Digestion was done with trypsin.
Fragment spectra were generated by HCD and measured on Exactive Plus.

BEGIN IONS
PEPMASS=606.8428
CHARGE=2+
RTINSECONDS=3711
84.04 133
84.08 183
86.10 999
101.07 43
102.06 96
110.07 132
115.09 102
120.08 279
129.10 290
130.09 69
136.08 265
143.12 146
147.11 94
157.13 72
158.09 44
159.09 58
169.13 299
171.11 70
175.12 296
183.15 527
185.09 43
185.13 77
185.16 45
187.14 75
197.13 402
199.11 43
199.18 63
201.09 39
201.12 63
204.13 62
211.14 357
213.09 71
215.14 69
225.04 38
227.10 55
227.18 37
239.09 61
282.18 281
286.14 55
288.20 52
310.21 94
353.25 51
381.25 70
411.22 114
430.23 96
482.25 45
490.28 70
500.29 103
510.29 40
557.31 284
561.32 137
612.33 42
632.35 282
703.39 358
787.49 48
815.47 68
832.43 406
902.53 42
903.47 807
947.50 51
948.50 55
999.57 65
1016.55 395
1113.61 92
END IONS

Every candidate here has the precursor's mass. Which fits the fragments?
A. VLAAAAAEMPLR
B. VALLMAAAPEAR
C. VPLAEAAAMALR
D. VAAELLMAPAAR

VPLAEAAAMALR, candidate C. The b and y ions that match come to 4 for A, 4 for B, 15 for C and 4 for D.

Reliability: firm
What each peak is: 175.12 y1 +R, 288.20 y2 +L, 490.28 y4 +MA, 561.32 y5 +A, 632.35 y6 +A, 703.39 y7 +A, 832.43 y8 +E, 903.47 y9 +A, 1016.55 y10 +L, 1113.61 y11 +P, 557.31 y11²⁺, 197.13 b2 +VP, 310.21 b3 +L, 381.25 b4 +A, 510.29 b5 +E, 158.09 y1-NH3, 169.13 a2, 353.25 a4, 157.13 int LA-CO, 183.15 int PL-CO, 185.13 int LA, 201.09 int AE, 211.14 int PL, 282.18 int PLA, 411.22 int PLAE, 84.04 E-H2O immonium, 86.10 L/I immonium, 102.06 E immonium